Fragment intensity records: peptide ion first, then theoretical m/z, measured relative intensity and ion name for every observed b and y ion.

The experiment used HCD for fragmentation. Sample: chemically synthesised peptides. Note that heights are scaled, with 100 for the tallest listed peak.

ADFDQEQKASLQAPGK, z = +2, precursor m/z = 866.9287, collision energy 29
147.113 7 y1
187.071 2 b2
204.134 10 y2
301.187 100 y3
334.140 3 b3
372.224 28 y4
449.167 6 b4
500.283 5 y5
517.233 1 b9^2
560.749 1 b10^2
577.225 5 b5
613.367 4 y6
642.849 7 y12^2
681.320 1 b12^2
700.399 13 y7
706.268 8 b6
716.839 1 b13^2
771.436 14 y8
773.897 16 y14^2
831.410 3 y15^2
834.326 5 b7
899.531 9 y9
962.421 2 b8
1027.589 8 y10
1033.458 8 b9
1120.491 4 b10
1156.632 7 y11
1233.575 4 b11
1284.691 2 y12
1361.633 5 b12
1399.718 2 y13
1432.670 11 b13

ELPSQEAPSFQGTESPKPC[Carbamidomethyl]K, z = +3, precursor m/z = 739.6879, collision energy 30
147.113 21 y1
243.134 30 b2
404.196 39 y3
566.277 8 y10^2
629.344 17 y5
639.811 10 y11^2
716.376 24 y6
731.853 100 y13^2
767.372 29 y14^2
831.893 22 y15^2
845.419 16 y7
895.923 14 y16^2
939.439 23 y17^2
939.442 23 b9
987.965 25 y18^2
1003.488 34 y9
1462.699 14 y13

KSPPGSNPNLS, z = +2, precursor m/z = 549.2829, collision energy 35
106.050 6 y1
216.134 26 b2
219.134 19 y2
313.187 7 b3
334.672 5 b7^2
383.198 5 b8^2
430.230 21 y4
440.220 9 b9^2
467.261 4 b5
496.762 4 b10^2
554.293 13 b6
668.336 100 b7
765.389 3 b8
785.379 6 y8
879.432 73 b9
882.432 15 y9
992.516 3 b10

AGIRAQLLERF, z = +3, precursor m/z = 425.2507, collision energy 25
129.066 10 b2
166.086 2 y1
199.629 2 b4^2
226.119 1 y3^2
235.148 1 b5^2
242.150 1 b3
282.661 8 y4^2
299.177 12 b6^2
322.187 6 y2
339.203 2 y5^2
355.719 3 b7^2
398.251 4 b4
403.232 1 y6^2
412.261 1 b8^2
451.230 40 y3
469.288 4 b5
516.801 18 y8^2
554.833 1 b10^2
564.314 43 y4
573.343 41 y9^2
597.347 27 b6
601.854 100 y10^2
677.398 12 y5
710.431 12 b7
805.457 1 y6
823.515 1 b8
876.494 1 y7

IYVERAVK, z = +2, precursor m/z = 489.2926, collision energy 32
147.113 12 y1
246.181 2 y2
277.155 22 b2
317.218 1 y3
331.187 1 b5^2
351.219 5 y6^2
366.706 2 b6^2
376.223 1 b3
416.240 1 b7^2
432.751 25 y7^2
473.319 7 y4
505.266 1 b4
602.362 23 y5
661.367 3 b5
701.430 100 y6
732.404 7 b6
831.472 10 b7
864.494 57 y7

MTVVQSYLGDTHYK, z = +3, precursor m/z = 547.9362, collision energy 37
147.113 13 y1
233.095 29 b2
274.645 2 y4^2
310.176 30 y2
332.158 23 y5^2
332.164 23 b3
360.669 4 y6^2
417.211 6 y7^2
431.232 13 b4
447.235 30 y3
498.743 1 y8^2
548.283 59 y4
559.291 4 b5
606.288 1 y10^2
646.323 7 b6
663.310 14 y5
720.331 100 y6
833.415 48 y7
996.479 19 y8
1083.510 36 y9
1195.566 7 b11
1211.569 6 y10
1310.638 4 y11

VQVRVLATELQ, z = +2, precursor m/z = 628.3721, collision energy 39
147.076 100 y1
228.134 15 b2
260.160 26 y2
291.690 1 b5^2
327.203 3 b3
348.232 2 b6^2
383.750 1 b7^2
483.304 12 b4
498.795 1 b9^2
582.372 8 b5
695.456 11 b6
766.493 15 b7
867.541 14 b8
929.541 2 y8
996.584 80 b9
1028.610 3 y9
1109.668 6 b10
1156.668 1 y10

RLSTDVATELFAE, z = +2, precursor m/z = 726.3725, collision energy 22
148.060 12 y1
219.098 44 y2
270.192 1 b2
357.224 1 b3
366.166 29 y3
372.206 1 b7^2
422.730 2 b8^2
458.272 1 b4
479.250 9 y4
487.251 29 b9^2
543.793 100 b10^2
573.299 3 b5
617.327 80 b11^2
652.846 37 b12^2
672.367 9 b6
709.340 3 y6
743.405 10 b7
780.377 2 y7
844.452 7 b8
879.446 1 y8
973.495 30 b9
1086.579 50 b10
1233.647 26 b11
1304.684 3 b12

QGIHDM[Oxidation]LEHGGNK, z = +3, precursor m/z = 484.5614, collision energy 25
147.113 40 y1
186.087 15 b2
256.632 73 y5^2
261.156 5 y2
299.171 25 b3
318.177 7 y3
321.154 15 y6^2
349.650 4 b6^2
375.199 68 y4
377.696 10 y7^2
406.192 4 b7^2
436.230 6 b4
451.213 68 y8^2
470.713 6 b8^2
508.727 72 y9^2
512.258 100 y5
539.243 7 b9^2
551.257 5 b5
577.256 100 y10^2
596.264 10 b11^2
633.798 31 y11^2
641.300 29 y6
653.286 46 b12^2
662.309 70 y12^2
698.293 5 b6
754.384 8 y7
811.377 4 b7
901.420 5 y8
940.419 9 b8
1016.447 6 y9

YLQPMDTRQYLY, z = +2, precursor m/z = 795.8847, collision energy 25
182.081 5 y1
277.155 28 b2
295.165 6 y2
405.213 39 b3
458.229 1 y3
503.245 3 b8^2
545.255 1 y8^2
567.274 4 b9^2
586.287 1 y4
593.782 15 y9^2
633.307 1 b5
648.806 41 b10^2
657.811 10 y10^2
705.348 9 b11^2
714.353 1 y11^2
742.388 2 y5
748.333 1 b6
843.436 9 y6
849.381 1 b7
958.463 4 y7
1005.482 7 b8
1089.503 3 y8
1133.541 3 b9
1186.556 100 y9
1296.604 5 b10
1314.615 7 y10
1409.688 1 b11
1427.699 1 y11

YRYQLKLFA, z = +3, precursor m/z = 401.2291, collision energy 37
237.123 30 y2
306.150 4 b4^2
320.172 100 b2
350.207 3 y3
478.302 15 y4
483.235 25 b3
483.282 22 b7^2
591.386 5 y5
611.294 64 b4
724.378 71 b5
852.473 42 b6

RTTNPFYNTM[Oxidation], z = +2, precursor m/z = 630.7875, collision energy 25
166.053 56 y1
258.156 2 b2
267.101 79 y2
285.653 4 b5^2
359.204 8 b3
381.144 34 y3
440.719 5 b7^2
473.247 79 b4
497.741 2 b8^2
544.207 19 y4
548.265 28 b9^2
570.299 5 b5
691.276 3 y5
717.368 65 b6
788.328 35 y6
880.431 100 b7
902.371 2 y7
994.474 81 b8
1095.522 40 b9

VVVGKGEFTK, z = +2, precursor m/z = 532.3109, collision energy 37
147.113 22 y1
199.144 93 b2
248.160 16 y2
298.213 1 b3
355.198 7 y6^2
383.708 20 y7^2
395.229 23 y3
433.243 32 y8^2
482.777 10 y9^2
524.271 8 y4
581.293 53 y5
709.388 17 y6
766.409 100 y7
865.478 97 y8
964.546 9 y9

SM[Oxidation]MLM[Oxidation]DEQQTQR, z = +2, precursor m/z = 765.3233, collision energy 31
175.119 17 y1
235.075 100 b2
303.178 14 y2
366.115 70 b3
404.225 26 y3
479.199 16 b4
526.227 5 y8^2
532.284 22 y4
582.769 7 y9^2
626.235 5 b5
648.290 10 y10^2
660.342 26 y5
721.807 2 y11^2
741.262 3 b6
789.385 24 y6
870.304 2 b7
904.412 60 y7
998.363 2 b8
1051.447 55 y8
1164.531 28 y9
1295.572 29 y10